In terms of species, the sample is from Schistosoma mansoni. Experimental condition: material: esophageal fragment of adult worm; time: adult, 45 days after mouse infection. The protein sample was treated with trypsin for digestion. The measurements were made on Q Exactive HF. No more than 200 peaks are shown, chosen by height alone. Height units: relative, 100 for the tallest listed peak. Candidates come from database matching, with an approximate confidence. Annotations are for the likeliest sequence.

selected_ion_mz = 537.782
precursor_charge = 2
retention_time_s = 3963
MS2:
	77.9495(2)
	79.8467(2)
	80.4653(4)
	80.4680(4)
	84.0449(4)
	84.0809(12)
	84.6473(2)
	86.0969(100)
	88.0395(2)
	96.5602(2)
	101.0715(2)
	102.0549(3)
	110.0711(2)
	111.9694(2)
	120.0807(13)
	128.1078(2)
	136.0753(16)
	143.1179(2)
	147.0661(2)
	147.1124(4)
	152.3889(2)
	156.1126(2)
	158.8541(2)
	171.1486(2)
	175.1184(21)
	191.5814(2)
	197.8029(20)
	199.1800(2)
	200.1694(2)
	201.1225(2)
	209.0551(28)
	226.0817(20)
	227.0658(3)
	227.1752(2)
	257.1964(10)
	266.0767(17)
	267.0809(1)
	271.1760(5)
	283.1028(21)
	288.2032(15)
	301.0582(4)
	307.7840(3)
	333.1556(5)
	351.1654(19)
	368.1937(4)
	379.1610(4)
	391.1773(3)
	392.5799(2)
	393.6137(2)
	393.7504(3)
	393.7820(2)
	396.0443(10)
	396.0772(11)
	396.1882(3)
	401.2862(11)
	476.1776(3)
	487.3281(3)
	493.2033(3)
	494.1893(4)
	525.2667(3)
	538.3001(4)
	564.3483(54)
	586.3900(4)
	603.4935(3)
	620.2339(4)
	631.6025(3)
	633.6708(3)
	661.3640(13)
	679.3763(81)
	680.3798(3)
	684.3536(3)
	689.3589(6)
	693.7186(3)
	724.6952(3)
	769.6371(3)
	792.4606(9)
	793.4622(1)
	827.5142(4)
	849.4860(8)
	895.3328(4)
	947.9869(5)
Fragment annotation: 84.0449: a1, 86.0969: imm(L/I), 88.0395: imm(D), 101.0715: imm(Q), 136.0753: imm(Y), 175.1184: y1, 199.1800: int. II-CO, 209.0551: b2-NH3, 226.0817: b2, 227.1752: int. II, 266.0767: b3-NH3, 267.0809: b3-NH3 M+1, 271.1760: y2-NH3, 283.1028: b3, 288.2032: y2, 368.1937: a4, 379.1610: b4-NH3, 396.1882: b4, 401.2862: y3, 493.2033: b5-H2O, 494.1893: b5-NH3, 564.3483: y4, 661.3640: y5-H2O, 679.3763: y5, 680.3798: y5 M+1, 792.4606: y6, 793.4622: y6 M+1, 849.4860: y7
Top candidate: (pyro)-QNGLDYIIR (99%)
Modifications: cyclisation to pyroglutamate on the N-terminus
Chemical formula: C48H75N13O15
Calculated monoisotopic mass: 1073.5506 Da